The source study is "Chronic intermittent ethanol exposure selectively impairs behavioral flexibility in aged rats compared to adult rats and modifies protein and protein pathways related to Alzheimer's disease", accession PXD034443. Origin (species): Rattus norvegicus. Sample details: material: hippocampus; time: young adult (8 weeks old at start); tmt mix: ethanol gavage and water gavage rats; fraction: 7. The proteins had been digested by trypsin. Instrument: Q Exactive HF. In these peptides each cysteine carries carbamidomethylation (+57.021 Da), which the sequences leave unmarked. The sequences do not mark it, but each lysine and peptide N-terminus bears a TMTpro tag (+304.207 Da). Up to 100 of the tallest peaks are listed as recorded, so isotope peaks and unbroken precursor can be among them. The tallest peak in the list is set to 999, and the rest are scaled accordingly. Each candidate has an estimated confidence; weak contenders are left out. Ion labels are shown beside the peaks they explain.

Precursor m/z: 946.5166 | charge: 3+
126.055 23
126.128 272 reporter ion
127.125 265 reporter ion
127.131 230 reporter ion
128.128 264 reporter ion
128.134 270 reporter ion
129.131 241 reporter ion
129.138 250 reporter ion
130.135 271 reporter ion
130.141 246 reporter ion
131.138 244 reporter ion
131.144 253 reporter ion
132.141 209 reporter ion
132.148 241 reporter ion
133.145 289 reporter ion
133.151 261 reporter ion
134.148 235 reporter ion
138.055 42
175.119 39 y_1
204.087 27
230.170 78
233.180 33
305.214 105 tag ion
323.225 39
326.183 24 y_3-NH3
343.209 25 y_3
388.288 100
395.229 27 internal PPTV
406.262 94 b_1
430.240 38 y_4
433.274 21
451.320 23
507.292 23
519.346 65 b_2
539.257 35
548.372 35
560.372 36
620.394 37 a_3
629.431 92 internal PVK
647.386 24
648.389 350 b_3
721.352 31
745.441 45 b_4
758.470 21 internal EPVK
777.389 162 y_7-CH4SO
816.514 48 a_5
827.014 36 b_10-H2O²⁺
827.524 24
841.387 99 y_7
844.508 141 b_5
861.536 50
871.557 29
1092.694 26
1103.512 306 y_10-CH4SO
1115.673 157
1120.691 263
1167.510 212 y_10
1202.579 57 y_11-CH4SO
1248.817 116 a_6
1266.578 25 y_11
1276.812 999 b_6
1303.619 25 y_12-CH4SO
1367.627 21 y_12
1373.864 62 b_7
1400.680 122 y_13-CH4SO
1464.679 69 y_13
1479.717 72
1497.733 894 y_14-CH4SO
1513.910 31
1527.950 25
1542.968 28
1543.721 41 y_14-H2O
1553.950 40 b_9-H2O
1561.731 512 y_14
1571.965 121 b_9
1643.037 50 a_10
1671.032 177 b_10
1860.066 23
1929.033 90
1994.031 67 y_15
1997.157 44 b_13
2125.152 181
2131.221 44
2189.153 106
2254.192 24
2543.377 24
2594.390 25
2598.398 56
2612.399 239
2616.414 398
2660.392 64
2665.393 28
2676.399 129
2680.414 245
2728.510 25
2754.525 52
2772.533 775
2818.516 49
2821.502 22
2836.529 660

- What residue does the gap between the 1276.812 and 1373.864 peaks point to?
  The residue mass of proline (P) is 97.053, which matches the gap of 97.052.

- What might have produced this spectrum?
  TLEPVKPPTVPNDYM(+15.99)TSPAR
Estimated confidence: 0.99

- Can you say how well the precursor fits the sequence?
  The calculated m/z is 946.5169, so the error is -0.4 ppm.

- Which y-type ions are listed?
  y1, y3, y4, y7, y10, y11, y12, y13, y14 and y15.

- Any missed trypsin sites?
  There are none.